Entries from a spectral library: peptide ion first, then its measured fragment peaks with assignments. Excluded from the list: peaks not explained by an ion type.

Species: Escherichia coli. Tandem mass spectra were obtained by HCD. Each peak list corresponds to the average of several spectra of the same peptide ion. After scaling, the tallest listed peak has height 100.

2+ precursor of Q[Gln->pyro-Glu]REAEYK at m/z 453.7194
84.04(3) "a1"
84.08(39) "imm K-NH3"
101.11(4) "imm K"
102.06(7) "imm E"
129.10(63) "y1-H2O"
130.09(37) "y1-NH3"
136.08(56) "imm Y"
147.11(59) "y1"
251.11(3) "b2-NH3"
268.14(6) "b2"
292.16(6) "y2-H2O"
293.15(1) "y2-NH3"
299.13(1) "b5^2"
310.18(53) "y2"
369.19(2) "a3"
380.16(4) "b3-NH3"
397.18(4) "b3"
421.21(2) "y3-H2O"
439.22(1) "y3"
440.22(3) "a4"
444.71(4) "p-H2O^2"
451.19(2) "b4-NH3"
468.22(13) "b4"
510.26(2) "y4"
569.27(18) "a5"
597.26(100) "b5"
639.30(3) "y5"
732.33(15) "a6"
760.33(26) "b6"
Est. probability: 99%

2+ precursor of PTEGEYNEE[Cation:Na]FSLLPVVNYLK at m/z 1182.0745
120.08(23) "imm F"
129.10(56) "y1-H2O"
130.09(41) "y1-NH3"
136.08(98) "imm Y"
147.11(87) "y1"
169.13(79) "int PV-CO"
171.11(72) "a2"
181.10(56) "b2-H2O"
197.13(100) "int PV"
199.11(61) "b2"
214.12(47) "int VN"
231.10(19) "int TE"
260.20(79) "y2"
288.12(20) "int TEG"
296.20(38) "int PVV"
310.14(44) "b3-H2O"
328.15(26) "b3"
377.18(27) "int VNY"
385.17(26) "b4"
391.20(20) "int NYL"
410.24(48) "int PVVN"
423.26(49) "y3"
486.22(31) "a5"
514.21(45) "b5"
537.30(46) "y4"
573.31(20) "int PVVNY"
636.37(25) "y5"
677.28(19) "b6"
832.50(23) "y7"
1305.50(32) "b11"
1390.58(41) "a12"
1418.57(51) "b12"
1443.79(29) "y12"
1503.66(91) "a13"
1531.66(76) "b13"
1572.84(24) "y13"
1686.88(33) "y14"
1699.78(55) "a15"
1727.80(22) "b15"
1849.95(24) "y15"
Est. probability: 99%

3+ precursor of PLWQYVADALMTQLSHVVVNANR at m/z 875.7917
183.15(100) "a2"
211.14(87) "b2"
525.28(39) "b4"
573.31(35) "y5"
672.38(61) "y6"
771.45(35) "y7"
908.51(44) "y8"
919.98(49) "y17^2"
969.52(41) "y18^2"
995.54(68) "y9"
1051.05(50) "y19^2"
1108.62(38) "y10"
1337.73(41) "y12"
1468.77(34) "y13"
1469.80(45) "y13 13C"
Est. probability: 98%